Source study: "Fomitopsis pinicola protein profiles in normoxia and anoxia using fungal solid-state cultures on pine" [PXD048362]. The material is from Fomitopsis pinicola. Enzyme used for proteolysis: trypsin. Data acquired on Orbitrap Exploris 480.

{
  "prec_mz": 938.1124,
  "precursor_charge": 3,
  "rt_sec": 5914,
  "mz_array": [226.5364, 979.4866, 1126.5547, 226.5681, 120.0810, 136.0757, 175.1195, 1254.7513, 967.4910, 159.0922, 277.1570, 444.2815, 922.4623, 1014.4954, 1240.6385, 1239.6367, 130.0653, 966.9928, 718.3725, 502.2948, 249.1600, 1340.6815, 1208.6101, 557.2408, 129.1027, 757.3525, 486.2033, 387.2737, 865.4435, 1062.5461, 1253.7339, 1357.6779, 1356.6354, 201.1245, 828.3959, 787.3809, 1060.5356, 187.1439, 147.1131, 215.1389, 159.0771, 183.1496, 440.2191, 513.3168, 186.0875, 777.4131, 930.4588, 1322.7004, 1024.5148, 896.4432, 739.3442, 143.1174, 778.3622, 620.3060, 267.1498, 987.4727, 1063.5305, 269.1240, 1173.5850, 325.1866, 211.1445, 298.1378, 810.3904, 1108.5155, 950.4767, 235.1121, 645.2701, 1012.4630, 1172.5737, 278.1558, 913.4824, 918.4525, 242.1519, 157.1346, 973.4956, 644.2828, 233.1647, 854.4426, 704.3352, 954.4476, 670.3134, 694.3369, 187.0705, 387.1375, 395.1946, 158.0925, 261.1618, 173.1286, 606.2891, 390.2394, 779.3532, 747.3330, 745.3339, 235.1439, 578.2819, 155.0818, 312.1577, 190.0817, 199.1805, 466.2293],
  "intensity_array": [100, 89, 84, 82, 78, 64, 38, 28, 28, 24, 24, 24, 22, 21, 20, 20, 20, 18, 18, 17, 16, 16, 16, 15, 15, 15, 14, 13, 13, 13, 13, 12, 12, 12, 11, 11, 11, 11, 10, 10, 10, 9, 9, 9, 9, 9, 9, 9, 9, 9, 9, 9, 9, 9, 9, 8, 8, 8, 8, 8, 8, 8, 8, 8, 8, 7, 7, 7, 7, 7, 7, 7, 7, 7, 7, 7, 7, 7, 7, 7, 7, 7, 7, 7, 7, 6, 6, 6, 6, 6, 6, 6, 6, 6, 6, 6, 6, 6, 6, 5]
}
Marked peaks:
175.1195,y1+
387.2737,y3+
502.2948,y4+
718.3725,y6+
865.4435,y7+
922.4623,y8+
979.4866,y9+
1126.5547,y10+
1239.6367,y11+
1340.6815,y12+
298.1378,b3+
557.2408,b5+
757.3525,b7+
828.3959,b8+
158.0925,y1-NH3+
739.3442,b7-H2O+
810.3904,b8-H2O+
486.2033,internal-PEC[Carbamidomethyl]V
120.0810,F immonium
159.0922,W immonium
1240.6385,y11+ M+1
Possible sequences:
#1 APEC[Carbamidomethyl]VSIAWSADGQTLFGGFTDDLVR (0.99)
Modifications: carbamidomethylation on C4
Monoisotopic mass: 2811.3174 Da
Explained intensity: 35%
Bond coverage: 14 of 25
Order not fixed by the main ion series: A1-E3, C4-V5, S6-I7, W9-Q14, T21-D22, L24-V25